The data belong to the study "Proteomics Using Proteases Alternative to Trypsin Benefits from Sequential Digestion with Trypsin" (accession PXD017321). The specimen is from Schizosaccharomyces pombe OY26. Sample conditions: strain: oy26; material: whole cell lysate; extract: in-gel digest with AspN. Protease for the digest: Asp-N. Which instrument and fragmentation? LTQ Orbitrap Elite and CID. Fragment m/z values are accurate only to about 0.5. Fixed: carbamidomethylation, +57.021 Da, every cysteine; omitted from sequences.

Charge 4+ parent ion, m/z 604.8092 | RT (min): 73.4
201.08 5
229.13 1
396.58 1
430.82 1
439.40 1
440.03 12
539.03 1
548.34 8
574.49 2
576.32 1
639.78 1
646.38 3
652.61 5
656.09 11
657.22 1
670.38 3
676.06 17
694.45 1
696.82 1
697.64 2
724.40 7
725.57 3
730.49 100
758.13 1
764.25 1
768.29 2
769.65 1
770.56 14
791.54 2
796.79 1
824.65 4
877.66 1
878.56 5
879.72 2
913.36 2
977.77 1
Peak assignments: 201.08 a2, 440.03 y8²⁺, 676.06 y18³⁺, 730.49 y19³⁺, 878.56 y8, 879.72 y8+i
Best hit: DIYAEAYAKIREDPSFQKSGK
ID confidence: 90%
Calculated mass: 2415.2070 Da
Precursor error: +0.3 ppm
Explained intensity: 61%
Bonds covered: 3 of 20
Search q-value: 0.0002
Measured neutral mass: 2415.208 Da
Residues the ladder does not order: D1-I2, A4-D13, P14-K21